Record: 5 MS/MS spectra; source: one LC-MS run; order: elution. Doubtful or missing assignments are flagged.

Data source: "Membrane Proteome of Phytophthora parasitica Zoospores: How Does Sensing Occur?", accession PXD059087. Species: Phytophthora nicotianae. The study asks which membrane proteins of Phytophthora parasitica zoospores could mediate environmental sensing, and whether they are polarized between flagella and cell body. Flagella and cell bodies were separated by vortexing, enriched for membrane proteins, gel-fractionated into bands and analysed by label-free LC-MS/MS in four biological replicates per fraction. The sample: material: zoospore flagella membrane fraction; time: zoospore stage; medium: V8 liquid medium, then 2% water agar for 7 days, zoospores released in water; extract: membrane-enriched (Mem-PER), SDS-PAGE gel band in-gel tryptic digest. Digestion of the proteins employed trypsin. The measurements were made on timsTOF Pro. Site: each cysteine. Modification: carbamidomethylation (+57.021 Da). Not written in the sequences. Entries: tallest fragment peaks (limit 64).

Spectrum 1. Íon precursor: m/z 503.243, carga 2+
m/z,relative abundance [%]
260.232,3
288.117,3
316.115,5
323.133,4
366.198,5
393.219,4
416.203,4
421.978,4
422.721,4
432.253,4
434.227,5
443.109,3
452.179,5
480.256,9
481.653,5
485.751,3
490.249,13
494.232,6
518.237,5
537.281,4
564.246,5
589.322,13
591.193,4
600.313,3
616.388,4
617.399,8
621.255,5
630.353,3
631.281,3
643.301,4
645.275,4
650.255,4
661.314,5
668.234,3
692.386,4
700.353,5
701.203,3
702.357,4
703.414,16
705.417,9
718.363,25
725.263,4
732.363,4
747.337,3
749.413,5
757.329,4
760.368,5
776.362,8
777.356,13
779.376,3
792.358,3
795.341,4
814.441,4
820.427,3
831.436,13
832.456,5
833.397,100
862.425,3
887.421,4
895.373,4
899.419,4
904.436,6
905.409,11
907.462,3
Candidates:
1. TADEVIN[Deamidated]DK (90%)
Formula: C41H68N10O19
Matched intensity: 40%
Stretches of unproven order: I6-K9
Assignments:
490.249  y4
589.322  y5
718.363  y6
833.397  y7
904.436  y8
288.117  b3
700.353  y6-H2O
494.232  p-H2O 2+
316.115  internal-ADE

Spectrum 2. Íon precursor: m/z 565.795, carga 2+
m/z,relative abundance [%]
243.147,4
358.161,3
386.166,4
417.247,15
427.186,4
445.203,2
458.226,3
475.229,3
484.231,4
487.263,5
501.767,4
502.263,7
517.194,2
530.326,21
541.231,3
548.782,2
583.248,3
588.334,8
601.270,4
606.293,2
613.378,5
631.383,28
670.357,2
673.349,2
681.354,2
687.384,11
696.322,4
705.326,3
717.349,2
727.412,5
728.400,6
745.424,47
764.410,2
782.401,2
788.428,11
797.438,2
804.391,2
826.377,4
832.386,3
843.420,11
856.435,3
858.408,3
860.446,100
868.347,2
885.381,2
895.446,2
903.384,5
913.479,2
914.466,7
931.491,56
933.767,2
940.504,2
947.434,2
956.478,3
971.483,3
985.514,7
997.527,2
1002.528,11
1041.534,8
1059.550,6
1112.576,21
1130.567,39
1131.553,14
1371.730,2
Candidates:
1. AGAADNTIELR (99%)
Formula: C46H79N15O18
Matched intensity: 61%
Stretches of unproven order: E9-L10
Assignments:
417.247  y3
530.326  y4
631.383  y5
745.424  y6
860.446  y7
931.491  y8
1002.528  y9
501.767  y9 2+
1059.550  y10
386.166  b5
956.478  b10
613.378  y5-H2O
727.412  y6-H2O
728.400  y6-NH3
843.420  y7-NH3
913.479  y8-H2O
914.466  y8-NH3
1041.534  y10-H2O
583.248  b7-H2O
458.226  internal-NTIE

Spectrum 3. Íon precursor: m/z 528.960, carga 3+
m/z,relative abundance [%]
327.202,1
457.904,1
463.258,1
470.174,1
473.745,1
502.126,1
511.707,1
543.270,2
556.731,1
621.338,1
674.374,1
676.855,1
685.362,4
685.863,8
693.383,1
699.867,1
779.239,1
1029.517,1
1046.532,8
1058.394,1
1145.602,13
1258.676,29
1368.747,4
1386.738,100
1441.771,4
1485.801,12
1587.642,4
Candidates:
1. VVQIVTNREELQ[Deamidated]R (25%)
2. VVQIVTN[Deamidated]REELQR (20%)
3. something unlisted (55%)
Same sequence; the site is what is uncertain.
Assignments under the best match:
1046.532  y8
1145.602  y9
1258.676  y10
1386.738  y11
1485.801  y12
327.202  b3
621.338  y10-NH3 2+
1368.747  y11-H2O
685.362  y11-NH3 2+

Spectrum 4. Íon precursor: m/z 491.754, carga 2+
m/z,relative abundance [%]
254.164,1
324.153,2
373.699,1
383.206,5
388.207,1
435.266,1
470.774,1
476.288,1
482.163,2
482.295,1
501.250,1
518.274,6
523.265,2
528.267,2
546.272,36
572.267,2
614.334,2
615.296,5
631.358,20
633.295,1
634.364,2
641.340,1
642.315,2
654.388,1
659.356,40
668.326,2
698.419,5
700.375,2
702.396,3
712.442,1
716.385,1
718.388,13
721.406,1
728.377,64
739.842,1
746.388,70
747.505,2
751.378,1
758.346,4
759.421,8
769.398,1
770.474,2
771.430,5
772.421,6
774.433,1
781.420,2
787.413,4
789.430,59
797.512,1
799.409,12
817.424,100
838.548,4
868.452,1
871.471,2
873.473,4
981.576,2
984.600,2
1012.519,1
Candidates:
1. RPEYISAF (99%)
Formula: C46H67N11O13
Matched intensity: 82%
Stretches of unproven order: R1-P2
Assignments:
324.153  y3
254.164  b2
383.206  b3
546.272  b4
659.356  b5
746.388  b6
373.699  b6 2+
817.424  b7
528.267  b4-H2O
641.340  b5-H2O
728.377  b6-H2O
799.409  b7-H2O
518.274  a4
631.358  a5
718.388  a6
789.430  a7

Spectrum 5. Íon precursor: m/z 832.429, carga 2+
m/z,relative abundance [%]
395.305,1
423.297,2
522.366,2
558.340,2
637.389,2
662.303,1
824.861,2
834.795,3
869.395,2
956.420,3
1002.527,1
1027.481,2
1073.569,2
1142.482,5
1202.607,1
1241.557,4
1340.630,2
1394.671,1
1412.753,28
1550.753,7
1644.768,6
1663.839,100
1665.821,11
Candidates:
1. SYPIEADDTIVGQVR as its M+1 isotope (90%)
Formula: C72H115N19O26
Matched intensity: 18%
Stretches of unproven order: S1-Y2, P3-I4, D7-I10, V11-R15
Assignments:
558.340  y5
1002.527  y9
1073.569  y10
1202.607  y11
1412.753  y13